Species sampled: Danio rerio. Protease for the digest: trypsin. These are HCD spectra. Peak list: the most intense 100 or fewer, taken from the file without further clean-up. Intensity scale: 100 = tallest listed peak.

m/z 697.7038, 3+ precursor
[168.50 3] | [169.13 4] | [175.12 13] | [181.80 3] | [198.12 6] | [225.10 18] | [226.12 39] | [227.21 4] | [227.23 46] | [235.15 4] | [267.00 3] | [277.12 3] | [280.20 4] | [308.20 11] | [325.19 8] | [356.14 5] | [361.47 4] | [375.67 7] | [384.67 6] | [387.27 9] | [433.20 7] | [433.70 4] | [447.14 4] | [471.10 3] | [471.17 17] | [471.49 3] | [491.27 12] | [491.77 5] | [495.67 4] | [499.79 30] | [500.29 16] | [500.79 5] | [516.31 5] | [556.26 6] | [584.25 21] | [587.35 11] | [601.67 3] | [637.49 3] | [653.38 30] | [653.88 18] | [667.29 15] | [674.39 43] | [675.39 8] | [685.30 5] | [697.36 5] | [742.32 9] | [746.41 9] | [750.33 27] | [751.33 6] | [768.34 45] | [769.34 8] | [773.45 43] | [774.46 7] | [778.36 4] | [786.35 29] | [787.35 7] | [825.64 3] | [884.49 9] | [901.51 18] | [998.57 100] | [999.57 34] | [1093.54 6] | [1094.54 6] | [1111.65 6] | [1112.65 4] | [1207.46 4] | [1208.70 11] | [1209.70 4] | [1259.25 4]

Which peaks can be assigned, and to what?
  175.12 y1
  198.12 PQ-CO internal
  225.10 b2
  226.12 PQ internal
  308.20 PPL internal
  325.19 PQV internal
  356.14 b3
  384.67 b7-H2O²⁺
  387.27 y3
  433.20 b8-H2O²⁺
  433.70 b8-H2O²⁺ 13C
  471.17 b4
  491.27 y9-NH3²⁺
  491.77 y9-NH3²⁺ 13C
  499.79 y9²⁺
  500.29 y9²⁺ 13C
  500.79 y9²⁺ 13C2
  516.31 y4
  556.26 a5
  584.25 b5
  587.35 y5
  653.38 y12²⁺
  653.88 y12²⁺ 13C
  667.29 b6-H2O
  674.39 y6
  675.39 y6 13C
  685.30 b6
  768.34 b7-H2O
  769.34 b7-H2O 13C
  773.45 y7
  774.46 y7 13C
  786.35 b7
  787.35 b7 13C
  884.49 y8-NH3
  901.51 y8
  998.57 y9
  999.57 y9 13C
  1093.54 b10
  1094.54 b10 13C
  1111.65 y10
  1112.65 y10 13C
  1208.70 y11
  1209.70 y11 13C

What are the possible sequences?
SHMDITTPPLPQVSAEVLR, probability 99%

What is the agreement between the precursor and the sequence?
The m/z calculates to 697.7016, so the error is +3.1 ppm.

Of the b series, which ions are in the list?
b2, b3, b4, b5, b6, b7 and b10.

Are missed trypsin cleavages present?
None present.

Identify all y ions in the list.
y1, y3, y4, y5, y6, y7, y8, y9, y10, y11 and y12.